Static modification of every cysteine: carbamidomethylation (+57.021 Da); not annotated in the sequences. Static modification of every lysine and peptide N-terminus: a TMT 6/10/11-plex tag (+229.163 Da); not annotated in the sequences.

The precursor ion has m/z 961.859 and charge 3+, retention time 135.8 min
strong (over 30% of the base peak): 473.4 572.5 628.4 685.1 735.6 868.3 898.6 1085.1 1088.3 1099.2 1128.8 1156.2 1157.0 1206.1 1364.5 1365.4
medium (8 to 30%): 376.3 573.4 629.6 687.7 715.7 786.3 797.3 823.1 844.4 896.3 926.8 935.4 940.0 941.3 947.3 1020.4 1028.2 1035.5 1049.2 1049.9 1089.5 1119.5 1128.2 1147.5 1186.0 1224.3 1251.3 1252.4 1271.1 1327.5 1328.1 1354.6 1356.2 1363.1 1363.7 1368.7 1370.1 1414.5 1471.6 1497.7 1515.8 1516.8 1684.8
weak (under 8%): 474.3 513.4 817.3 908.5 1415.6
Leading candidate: LGLDSEEDYYTPQKVDVPK
Match confidence: 99%
Modifications: only the fixed ones
Theoretical neutral mass: 2882.5522 Da
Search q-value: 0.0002
Protein's organism: Homo sapiens
Precursor neutral mass: 2882.555 Da
Peak annotations:
| m/z | ion |
|---|---|
| 376.3 | y1 |
| 473.4 | y2 |
| 474.3 | y2+i |
| 513.4 | b3 |
| 572.5 | y3 |
| 573.4 | y3+i |
| 628.4 | b4 |
| 629.6 | b4+i |
| 685.1 | y8²⁺ |
| 687.7 | y4 |
| 735.6 | y9²⁺ |
| 786.3 | y5 |
| 817.3 | y10²⁺ |
| 844.4 | b6 |
| 898.6 | y11²⁺ |
| 947.3 | y12-H2O²⁺ |
| 1020.4 | y13²⁺ |
| 1049.9 | b14²⁺ |
| 1085.1 | y14²⁺ |
| 1099.2 | b15²⁺ |
| 1128.8 | y15²⁺ |
| 1157.0 | b16²⁺ |
| 1186.0 | y16²⁺ |
| 1206.1 | b17²⁺ |
| 1271.1 | y18²⁺ |
| 1368.7 | y8 |
| 1414.5 | b10 |
| 1415.6 | b10+i |
| 1497.7 | b11-H2O |
| 1515.8 | b11 |
| 1516.8 | b11+i |

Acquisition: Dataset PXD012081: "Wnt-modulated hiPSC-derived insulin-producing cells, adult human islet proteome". The sample comes from Homo sapiens. Conditions of this sample: run type: fraction series; material: hiPSC-derived pancreatic endocrine cells and adult pancreatic islets (mixed in TMT pool); extract: basic pH reversed-phase peptide fraction. The proteins had been digested by trypsin. The measurements used Orbitrap Fusion as the mass spectrometer and CID for fragmentation. Fragment masses are of low resolution, good to about 0.5 m/z.